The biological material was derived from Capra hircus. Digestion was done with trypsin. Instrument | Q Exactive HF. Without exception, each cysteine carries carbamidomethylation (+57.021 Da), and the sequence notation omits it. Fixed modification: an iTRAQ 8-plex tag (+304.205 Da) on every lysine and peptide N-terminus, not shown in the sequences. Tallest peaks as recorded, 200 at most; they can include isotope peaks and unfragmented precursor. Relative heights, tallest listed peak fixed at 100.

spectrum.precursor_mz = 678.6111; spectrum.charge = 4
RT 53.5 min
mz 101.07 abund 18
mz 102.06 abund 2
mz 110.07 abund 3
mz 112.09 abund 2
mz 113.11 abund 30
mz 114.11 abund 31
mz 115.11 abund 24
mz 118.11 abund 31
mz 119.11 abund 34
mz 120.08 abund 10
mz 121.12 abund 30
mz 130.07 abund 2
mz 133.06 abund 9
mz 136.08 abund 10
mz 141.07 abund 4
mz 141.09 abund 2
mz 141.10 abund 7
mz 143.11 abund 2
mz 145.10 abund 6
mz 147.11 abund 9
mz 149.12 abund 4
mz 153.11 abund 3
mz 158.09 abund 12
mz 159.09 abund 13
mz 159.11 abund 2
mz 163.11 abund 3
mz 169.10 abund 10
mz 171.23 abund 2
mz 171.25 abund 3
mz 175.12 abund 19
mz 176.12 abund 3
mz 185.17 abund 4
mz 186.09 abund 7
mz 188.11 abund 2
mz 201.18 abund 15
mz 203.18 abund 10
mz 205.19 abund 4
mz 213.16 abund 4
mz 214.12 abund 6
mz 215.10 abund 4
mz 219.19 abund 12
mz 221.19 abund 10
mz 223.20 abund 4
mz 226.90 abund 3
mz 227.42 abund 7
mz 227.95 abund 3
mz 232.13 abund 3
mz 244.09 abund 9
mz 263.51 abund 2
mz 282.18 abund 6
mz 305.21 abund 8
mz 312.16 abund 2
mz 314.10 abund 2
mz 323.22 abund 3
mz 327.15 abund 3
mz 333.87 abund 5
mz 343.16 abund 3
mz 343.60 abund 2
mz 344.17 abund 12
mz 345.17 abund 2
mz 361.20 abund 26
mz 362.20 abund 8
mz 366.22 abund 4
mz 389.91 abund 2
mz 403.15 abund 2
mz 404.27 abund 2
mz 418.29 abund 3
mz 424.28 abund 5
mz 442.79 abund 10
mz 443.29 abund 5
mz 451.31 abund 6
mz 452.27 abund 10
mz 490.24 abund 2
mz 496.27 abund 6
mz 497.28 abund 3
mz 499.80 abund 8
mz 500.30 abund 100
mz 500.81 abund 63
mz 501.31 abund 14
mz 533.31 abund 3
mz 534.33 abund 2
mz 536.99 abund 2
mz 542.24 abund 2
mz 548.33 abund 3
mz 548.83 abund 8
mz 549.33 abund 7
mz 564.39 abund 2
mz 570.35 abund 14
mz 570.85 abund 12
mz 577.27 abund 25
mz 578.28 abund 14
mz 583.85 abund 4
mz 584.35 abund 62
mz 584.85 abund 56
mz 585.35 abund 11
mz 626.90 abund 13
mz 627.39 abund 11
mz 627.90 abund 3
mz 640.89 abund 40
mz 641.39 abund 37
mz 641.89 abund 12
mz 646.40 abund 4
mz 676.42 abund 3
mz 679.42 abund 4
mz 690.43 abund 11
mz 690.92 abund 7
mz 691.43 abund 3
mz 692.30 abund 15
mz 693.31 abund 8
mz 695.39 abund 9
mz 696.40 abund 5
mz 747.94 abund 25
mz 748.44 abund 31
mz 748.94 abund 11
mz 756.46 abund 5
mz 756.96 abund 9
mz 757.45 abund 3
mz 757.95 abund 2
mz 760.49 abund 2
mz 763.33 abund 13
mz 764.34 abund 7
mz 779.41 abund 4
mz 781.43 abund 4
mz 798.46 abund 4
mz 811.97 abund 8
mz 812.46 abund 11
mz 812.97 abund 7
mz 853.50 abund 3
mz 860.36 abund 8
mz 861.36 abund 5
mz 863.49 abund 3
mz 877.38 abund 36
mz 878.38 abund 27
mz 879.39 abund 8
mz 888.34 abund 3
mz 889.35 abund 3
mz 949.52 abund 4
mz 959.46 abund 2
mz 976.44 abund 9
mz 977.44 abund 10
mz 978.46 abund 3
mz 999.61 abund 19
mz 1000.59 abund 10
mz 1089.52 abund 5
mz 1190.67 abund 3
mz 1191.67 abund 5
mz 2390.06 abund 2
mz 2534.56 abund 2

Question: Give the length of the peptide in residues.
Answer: It contains 18 residues.

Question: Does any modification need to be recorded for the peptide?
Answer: No reportable modification.

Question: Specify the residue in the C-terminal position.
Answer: Arginine [R].

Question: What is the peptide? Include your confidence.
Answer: FKDPALVDQLVNADSEWR
Probability correct: 90%

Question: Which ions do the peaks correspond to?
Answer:
m/z 101.07: imm Q
m/z 102.06: imm E
m/z 112.09: imm R-NH3
m/z 113.11: reporter ion
m/z 114.11: reporter ion
m/z 115.11: reporter ion
m/z 118.11: reporter ion
m/z 119.11: reporter ion
m/z 121.12: reporter ion
m/z 141.10: PA-CO internal
m/z 158.09: y1-NH3+
m/z 159.09: imm W
m/z 169.10: PA internal
m/z 175.12: y1+
m/z 176.12: y1+ 13C
m/z 186.09: NA internal
m/z 213.16: LV internal
m/z 214.12: VN internal
m/z 215.10: VD internal
m/z 244.09: DQ internal
m/z 282.18: PAL internal
m/z 344.17: y2-NH3+
m/z 345.17: y2-NH3+ 13C
m/z 361.20: y2+
m/z 362.20: y2+ 13C
m/z 424.28: a1+
m/z 442.79: b2++
m/z 443.29: b2++ 13C
m/z 452.27: b1+
m/z 490.24: y3+
m/z 496.27: PALVD internal
m/z 497.28: PALVD internal 13C
m/z 500.30: b3++
m/z 500.81: b3++ 13C
m/z 501.31: b3++ 13C2
m/z 548.33: KD internal
m/z 548.83: b4++
m/z 549.33: b4++ 13C
m/z 577.27: y4+
m/z 578.28: y4+ 13C
m/z 584.35: b5++
m/z 584.85: b5++ 13C
m/z 585.35: b5++ 13C2
m/z 640.89: b6++
m/z 641.39: b6++ 13C
m/z 641.89: b6++ 13C2
m/z 690.43: b7++
m/z 692.30: y5+
m/z 693.31: y5+ 13C
m/z 747.94: b8++
m/z 748.44: b8++ 13C
m/z 748.94: b8++ 13C2
m/z 763.33: y6+
m/z 764.34: y6+ 13C
m/z 811.97: b9++
m/z 812.46: b9++ 13C
m/z 812.97: b9++ 13C2
m/z 860.36: y7-NH3+
m/z 861.36: y7-NH3+ 13C
m/z 877.38: y7+
m/z 878.38: y7+ 13C
m/z 879.39: y7+ 13C2
m/z 976.44: y8+
m/z 977.44: y8+ 13C
m/z 999.61: b3+
m/z 1089.52: y9+